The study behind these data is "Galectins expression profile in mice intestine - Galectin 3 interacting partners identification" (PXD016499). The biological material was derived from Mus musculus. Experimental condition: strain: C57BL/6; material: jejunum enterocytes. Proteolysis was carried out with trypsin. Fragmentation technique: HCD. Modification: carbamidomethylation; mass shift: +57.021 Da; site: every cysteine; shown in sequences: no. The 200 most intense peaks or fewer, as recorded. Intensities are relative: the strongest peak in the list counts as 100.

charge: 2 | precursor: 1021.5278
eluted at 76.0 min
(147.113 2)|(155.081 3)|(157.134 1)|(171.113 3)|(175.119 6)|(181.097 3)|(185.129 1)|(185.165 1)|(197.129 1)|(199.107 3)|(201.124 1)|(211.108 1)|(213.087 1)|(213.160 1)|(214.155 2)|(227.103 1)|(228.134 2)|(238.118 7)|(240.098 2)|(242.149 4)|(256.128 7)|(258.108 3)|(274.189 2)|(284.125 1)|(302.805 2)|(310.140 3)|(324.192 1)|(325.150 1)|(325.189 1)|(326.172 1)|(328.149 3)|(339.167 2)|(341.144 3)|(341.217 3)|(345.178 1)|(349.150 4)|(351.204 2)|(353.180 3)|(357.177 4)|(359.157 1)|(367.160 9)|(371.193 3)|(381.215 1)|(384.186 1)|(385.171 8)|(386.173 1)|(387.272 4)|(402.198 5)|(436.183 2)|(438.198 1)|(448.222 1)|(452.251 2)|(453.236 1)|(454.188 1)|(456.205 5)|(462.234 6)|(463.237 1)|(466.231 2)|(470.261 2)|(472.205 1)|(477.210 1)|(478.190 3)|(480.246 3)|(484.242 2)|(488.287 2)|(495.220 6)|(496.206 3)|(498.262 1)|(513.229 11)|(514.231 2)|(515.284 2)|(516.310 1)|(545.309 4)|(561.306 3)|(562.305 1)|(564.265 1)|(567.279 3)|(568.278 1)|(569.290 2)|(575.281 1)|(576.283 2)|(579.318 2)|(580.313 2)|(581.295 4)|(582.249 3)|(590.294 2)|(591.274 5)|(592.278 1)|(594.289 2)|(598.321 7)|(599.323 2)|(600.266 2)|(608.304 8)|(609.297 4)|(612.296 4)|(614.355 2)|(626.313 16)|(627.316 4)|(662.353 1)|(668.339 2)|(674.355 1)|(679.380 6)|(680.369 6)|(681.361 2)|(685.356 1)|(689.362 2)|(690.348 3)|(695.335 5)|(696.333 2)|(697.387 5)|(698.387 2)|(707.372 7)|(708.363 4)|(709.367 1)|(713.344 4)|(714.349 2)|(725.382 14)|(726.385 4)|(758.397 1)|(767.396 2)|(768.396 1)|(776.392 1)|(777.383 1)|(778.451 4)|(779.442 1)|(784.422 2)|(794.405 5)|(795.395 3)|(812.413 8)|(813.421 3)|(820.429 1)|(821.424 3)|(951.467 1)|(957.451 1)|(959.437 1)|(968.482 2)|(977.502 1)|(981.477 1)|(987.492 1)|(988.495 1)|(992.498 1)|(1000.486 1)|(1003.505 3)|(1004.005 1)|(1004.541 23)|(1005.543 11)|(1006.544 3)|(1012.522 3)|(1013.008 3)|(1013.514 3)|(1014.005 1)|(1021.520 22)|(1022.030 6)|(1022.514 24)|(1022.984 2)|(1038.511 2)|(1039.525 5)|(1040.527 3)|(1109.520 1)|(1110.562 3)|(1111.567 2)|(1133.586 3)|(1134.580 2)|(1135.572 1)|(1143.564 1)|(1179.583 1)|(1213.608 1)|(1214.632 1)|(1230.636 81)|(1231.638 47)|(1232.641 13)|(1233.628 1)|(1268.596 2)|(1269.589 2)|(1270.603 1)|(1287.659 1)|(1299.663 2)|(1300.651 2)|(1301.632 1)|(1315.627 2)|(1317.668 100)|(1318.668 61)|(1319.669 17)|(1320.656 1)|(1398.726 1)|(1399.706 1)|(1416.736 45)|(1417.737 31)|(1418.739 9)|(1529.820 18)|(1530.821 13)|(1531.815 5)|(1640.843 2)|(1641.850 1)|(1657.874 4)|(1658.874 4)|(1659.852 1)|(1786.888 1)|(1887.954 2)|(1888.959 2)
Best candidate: GPTEQLVSPEPEVYEIVR, probability 99%
Modifications: none
Calculated mass: 2041.0368 Da
Precursor error: +2.1 ppm
Backbone bonds with an ion: 15 of 17
Protein: Protein phosphatase 1B (Ppm1b, P36993)
Residues: 214-231
Taxon: Mus musculus
Order taken from the database: G1-P2, P11-E12
What each peak is: 155.081 b2, 171.113 internal PT-CO, 175.119 y1, 181.097 internal PT-H2O, 185.165 internal LV-CO, 199.107 internal PT, 213.160 internal LV, 214.155 internal QL-CO, 227.103 internal PE, 228.134 a3, 238.118 b3-H2O, 240.098 internal EQ-H2O, 242.149 internal QL, 256.128 b3, 258.108 internal EQ, 274.189 y2, 310.140 internal PTE-H2O, 326.172 internal PEV, 328.149 internal PTE, 341.144 internal TEQ-H2O, 341.217 internal QLV, 353.180 internal EQL-H2O, 357.177 a4, 359.157 internal TEQ, 367.160 b4-H2O, 371.193 internal EQL, 385.171 b4, 386.173 b4 M+1, 387.272 y3, 456.205 internal PTEQ, 470.261 internal EQLV, 495.220 b5-H2O, 496.206 b5-NH3, 513.229 b5, 514.231 b5 M+1, 516.310 y4, 569.290 internal PTEQL, 598.321 a6, 599.323 a6 M+1, 608.304 b6-H2O, 626.313 b6, 627.316 b6 M+1, 662.353 y5-NH3, 679.380 y5, 697.387 a7, 698.387 a7 M+1, 707.372 b7-H2O, 708.363 b7-NH3, 709.367 b7-NH3 M+1, 725.382 b7, 726.385 b7 M+1, 778.451 y6, 784.422 a8, 794.405 b8-H2O, 795.395 b8-NH3, 812.413 b8, 813.421 b8 M+1, 820.429 y14-H2O++, 1004.541 y8, 1005.543 y8 M+1, 1006.544 y8 M+2, 1012.522 precursor-H2O++, 1013.008 precursor-NH3++, 1013.514 precursor-NH3++ M+1, 1021.520 precursor++, 1022.030 precursor++ M+1, 1038.511 b10, 1133.586 y9, 1134.580 y9 M+1, 1213.608 y10-NH3, 1230.636 y10, 1231.638 y10 M+1, 1232.641 y10 M+2, 1299.663 y11-H2O, 1317.668 y11, 1318.668 y11 M+1, 1319.669 y11 M+2, 1398.726 y12-H2O, 1399.706 y12-NH3, 1416.736 y12, 1417.737 y12 M+1, 1418.739 y12 M+2, 1529.820 y13, 1530.821 y13 M+1, 1531.815 y13 M+2, 1640.843 y14-NH3, 1641.850 y14-NH3 M+1, 1657.874 y14, 1658.874 y14 M+1, 1887.954 y16, 1888.959 y16 M+1